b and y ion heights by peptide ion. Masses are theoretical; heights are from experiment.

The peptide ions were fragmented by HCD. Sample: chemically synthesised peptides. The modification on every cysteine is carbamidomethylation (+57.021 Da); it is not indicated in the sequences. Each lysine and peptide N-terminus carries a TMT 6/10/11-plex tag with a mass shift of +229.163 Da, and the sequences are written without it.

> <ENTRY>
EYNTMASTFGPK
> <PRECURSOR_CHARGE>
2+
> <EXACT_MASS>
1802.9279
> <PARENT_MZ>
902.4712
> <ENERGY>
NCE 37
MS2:
(359.213,719) <b1>
(376.276,220) <y1>
(473.328,829) <y2>
(522.276,330) <b2>
(530.350,999) <y3>
(636.319,509) <b3>
(677.418,509) <y4>
(737.367,619) <b4>
(778.466,320) <y5>
(865.498,539) <y6>
(868.407,689) <b5>
(936.535,450) <y7>
(939.444,669) <b6>
(1026.476,460) <b7>
(1067.576,270) <y8>
(1127.524,280) <b8>
(1168.623,200) <y9>
(1274.592,210) <b9>
(1282.666,200) <y10>
(1331.614,310) <b10>
(1428.667,40) <b11>
(1445.730,220) <y11>
END

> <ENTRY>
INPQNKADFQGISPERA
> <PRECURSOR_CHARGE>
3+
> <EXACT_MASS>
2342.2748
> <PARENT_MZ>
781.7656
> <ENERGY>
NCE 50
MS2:
(246.156,480) <y2>
(343.254,999) <b1>
(429.227,20) <y8^2>
(457.297,919) <b2>
(472.251,230) <y4>
(554.350,50) <b3>
(559.283,150) <y5>
(577.358,30) <b6^2>
(670.390,150) <b8^2>
(672.367,40) <y6>
(682.409,70) <b4>
(729.389,100) <y7>
(743.925,20) <b9^2>
(796.451,60) <b5>
(857.448,50) <y8>
(1004.516,210) <y9>
(1119.543,70) <y10>
(1190.580,40) <y11>
END

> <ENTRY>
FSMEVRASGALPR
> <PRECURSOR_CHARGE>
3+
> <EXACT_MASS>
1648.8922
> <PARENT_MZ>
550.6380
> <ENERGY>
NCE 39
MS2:
(175.119,270) <y1>
(272.172,140) <y2>
(377.239,90) <b1>
(385.256,40) <y3>
(414.246,40) <y8^2>
(456.293,40) <y4>
(463.780,999) <y9^2>
(490.265,90) <b6^2>
(513.314,120) <y5>
(528.301,10) <y10^2>
(569.300,10) <b8^2>
(593.822,20) <y11^2>
(595.311,180) <b3>
(597.811,70) <b9^2>
(600.346,180) <y6>
(633.329,290) <b10^2>
(637.338,90) <y12^2>
(671.383,240) <y7>
(689.871,150) <b11^2>
(724.354,370) <b4>
(738.398,70) <b12^2>
(823.422,40) <b5>
(1194.614,10) <b9>
(1265.651,10) <b10>
END